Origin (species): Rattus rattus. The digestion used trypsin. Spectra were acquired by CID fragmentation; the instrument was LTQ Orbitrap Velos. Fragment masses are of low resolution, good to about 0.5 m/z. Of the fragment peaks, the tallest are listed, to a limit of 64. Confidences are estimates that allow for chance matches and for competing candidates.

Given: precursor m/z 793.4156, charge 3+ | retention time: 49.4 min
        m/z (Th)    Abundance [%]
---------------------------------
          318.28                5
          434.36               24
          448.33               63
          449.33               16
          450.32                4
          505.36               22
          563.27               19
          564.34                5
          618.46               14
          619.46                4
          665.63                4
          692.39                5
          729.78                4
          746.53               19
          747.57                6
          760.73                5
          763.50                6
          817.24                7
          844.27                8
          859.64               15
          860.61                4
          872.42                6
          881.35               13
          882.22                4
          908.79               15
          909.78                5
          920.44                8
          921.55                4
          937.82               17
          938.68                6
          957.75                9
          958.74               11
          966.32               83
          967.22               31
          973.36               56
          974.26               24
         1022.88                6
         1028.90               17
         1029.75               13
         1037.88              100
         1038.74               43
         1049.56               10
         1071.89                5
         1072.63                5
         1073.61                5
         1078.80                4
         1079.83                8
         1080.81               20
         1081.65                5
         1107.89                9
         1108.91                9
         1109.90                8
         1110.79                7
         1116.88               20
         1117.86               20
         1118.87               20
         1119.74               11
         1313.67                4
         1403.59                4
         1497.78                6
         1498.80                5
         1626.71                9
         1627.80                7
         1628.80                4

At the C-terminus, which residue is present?
Arginine, i.e. R.

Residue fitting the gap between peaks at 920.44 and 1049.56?
Observed 129.12, residue mass 129.04, matched to glutamate (E).

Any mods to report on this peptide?
Yes, the following: an iTRAQ 8-plex tag on the N-terminus and carbamidomethylation on C16.

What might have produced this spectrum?
(+304.21)-EAIQLVNTREEVEDLC(+57.02)R
Probability correct: 99%

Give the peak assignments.
y2-NH3 = 318.28 | b1 = 434.36 | y3 = 448.33 | y3 iso1 = 449.33 | b2 = 505.36 | y4 = 563.27 | y4 iso1 = 564.34 | b3 = 618.46 | b3 iso1 = 619.46 | b9^2+ = 665.63 | y5 = 692.39 | b4 = 746.53 | b4 iso1 = 747.57 | y12^2+ = 760.73 | y13^2+ = 817.24 | b12^2+ = 844.27 | b5 = 859.64 | b5 iso1 = 860.61 | y14^2+ = 881.35 | b13^2+ = 908.79 | y7 = 920.44 | y7 iso1 = 921.55 | y15^2+ = 937.82 | b6 = 958.74 | b14^2+ = 966.32 | y16^2+ = 973.36 | b15^2+ = 1022.88 | y8 = 1049.56 | b7 = 1072.63

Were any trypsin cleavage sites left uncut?
Missed sites: 1, after R9.

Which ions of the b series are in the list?
b1, b2, b3, b4, b5, b6, b7, b9, b12, b13, b14 and b15.